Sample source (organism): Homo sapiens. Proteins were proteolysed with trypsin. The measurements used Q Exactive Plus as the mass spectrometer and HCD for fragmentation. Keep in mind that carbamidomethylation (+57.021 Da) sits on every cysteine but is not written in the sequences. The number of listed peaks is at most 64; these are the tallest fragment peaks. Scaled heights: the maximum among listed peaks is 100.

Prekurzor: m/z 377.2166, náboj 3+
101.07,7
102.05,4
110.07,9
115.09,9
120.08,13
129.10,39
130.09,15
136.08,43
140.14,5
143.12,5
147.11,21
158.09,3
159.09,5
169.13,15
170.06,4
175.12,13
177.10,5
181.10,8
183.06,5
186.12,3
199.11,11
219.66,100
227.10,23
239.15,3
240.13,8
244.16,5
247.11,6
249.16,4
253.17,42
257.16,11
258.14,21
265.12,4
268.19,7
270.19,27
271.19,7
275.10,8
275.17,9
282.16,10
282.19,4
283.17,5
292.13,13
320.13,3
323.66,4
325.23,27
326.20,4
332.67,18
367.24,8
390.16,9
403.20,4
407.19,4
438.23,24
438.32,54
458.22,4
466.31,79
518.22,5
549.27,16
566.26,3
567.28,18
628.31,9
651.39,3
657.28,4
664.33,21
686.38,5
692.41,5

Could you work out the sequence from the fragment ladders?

Precursor: m/z 377.2166; charge: 3+; neutral mass: 1128.628 Da.

Reading from the C-terminal end, the y series starts at water plus a proton (19.018):
y1 147.11: +128.09 = K
y2 275.17: +128.06 = Q
y3 438.23: +163.06 = Y
y4 567.28: +129.05 = E
y5 664.33: +97.05 = P
Remaining mass between the last y ion and MH+: 465.31 = residues not identified by this step

b series, N-terminal end first, starting from the mass of a proton (1.007):
b2 270.19: +269.18 = a gap that could be L/I + R
b3 367.24: +97.05 = P
b4 466.31: +99.07 = V
b6 692.41: +226.10 = a gap that could be E + P
Remainder from the last b ion to MH+ minus water: 419.21 = residues not identified by this step

From these steps alone: [269.18]PVPEYQK.

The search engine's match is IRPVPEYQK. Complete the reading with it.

Gap 269.18 -> IR (269.185)
Calculated mass 1128.629 Da; observed 1128.628 Da.

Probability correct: 0.99
Ion assignments:
| m/z | ion |
|---|---|
| 466.31 | b4+ |
| 438.32 | a4+ |
| 136.08 | imm. Y |
| 253.17 | b2-NH3+ |
| 129.10 | y1-H2O+ |
| 270.19 | b2+ |
| 438.23 | y3+ |
| 227.10 | internal PE |
| 664.33 | y5+ |
| 258.14 | y2-NH3+ |
| 147.11 | y1+ |
| 567.28 | y4+ |
| 332.67 | y5++ |
| 549.27 | y4-H2O+ |
| 130.09 | y1-NH3+ |
| 292.13 | internal YQ |
| 175.12 | b3-H2O++ |
| 199.11 | internal PE-CO |
| 257.16 | y2-H2O+ |
| 390.16 | internal PEY |
| 275.17 | y2+ |
| 367.24 | b3+ |
| 101.07 | imm. Q |
| 518.22 | internal PEYQ |
| 692.41 | b6+ |
| 282.19 | b5++ |
| 323.66 | y5-H2O++ |
| 102.05 | imm. E |